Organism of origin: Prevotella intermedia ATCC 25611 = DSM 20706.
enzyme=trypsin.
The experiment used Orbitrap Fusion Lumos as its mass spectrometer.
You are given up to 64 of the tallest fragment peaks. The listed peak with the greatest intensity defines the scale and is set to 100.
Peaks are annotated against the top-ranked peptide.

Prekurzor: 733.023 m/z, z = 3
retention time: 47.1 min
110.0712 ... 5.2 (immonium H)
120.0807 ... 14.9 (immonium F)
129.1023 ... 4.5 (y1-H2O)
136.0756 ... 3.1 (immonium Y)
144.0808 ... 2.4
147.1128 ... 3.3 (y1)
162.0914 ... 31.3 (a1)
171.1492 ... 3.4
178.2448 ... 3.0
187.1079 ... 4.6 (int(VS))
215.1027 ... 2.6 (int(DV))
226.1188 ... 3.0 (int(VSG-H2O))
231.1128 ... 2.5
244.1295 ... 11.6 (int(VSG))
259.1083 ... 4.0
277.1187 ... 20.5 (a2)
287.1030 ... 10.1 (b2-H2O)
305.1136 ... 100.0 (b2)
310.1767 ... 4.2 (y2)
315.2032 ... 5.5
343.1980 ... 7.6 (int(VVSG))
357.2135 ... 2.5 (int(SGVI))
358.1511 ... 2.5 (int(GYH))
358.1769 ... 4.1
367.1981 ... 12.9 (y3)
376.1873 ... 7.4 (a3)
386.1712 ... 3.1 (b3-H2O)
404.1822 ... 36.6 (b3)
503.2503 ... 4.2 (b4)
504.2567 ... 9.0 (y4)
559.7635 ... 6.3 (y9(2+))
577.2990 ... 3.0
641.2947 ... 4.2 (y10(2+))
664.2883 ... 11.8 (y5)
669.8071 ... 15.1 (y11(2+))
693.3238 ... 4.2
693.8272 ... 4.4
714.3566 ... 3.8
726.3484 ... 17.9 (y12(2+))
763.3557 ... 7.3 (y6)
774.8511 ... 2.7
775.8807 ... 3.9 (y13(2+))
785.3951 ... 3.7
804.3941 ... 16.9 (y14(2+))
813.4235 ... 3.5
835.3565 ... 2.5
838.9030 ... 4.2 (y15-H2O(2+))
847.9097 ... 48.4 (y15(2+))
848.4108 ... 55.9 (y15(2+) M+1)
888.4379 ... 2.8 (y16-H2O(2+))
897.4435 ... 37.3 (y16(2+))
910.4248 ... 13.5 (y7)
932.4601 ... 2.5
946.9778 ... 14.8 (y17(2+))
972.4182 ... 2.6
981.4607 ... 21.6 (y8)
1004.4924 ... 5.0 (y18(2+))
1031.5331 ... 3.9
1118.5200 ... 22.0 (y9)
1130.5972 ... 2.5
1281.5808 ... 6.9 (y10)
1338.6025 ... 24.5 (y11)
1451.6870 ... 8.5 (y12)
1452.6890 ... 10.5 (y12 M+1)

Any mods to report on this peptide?
Yes. Modification list: acetylation on the N-terminus and carbamidomethylation on C15.

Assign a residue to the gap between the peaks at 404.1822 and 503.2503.
Here the gap is 99.0681, a match for valine (V) with its residue mass of 99.0684.

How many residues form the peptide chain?
Its length is 19 residues.

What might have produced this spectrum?
(+42.01)-FDVVSGVIGYHAFVC(+57.02)HGYK [85%]

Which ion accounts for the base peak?
The ion observed at m/z 305.1136 is b2. It represents the first 2 residues (FD), charge 1+.

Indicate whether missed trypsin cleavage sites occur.
No missed sites.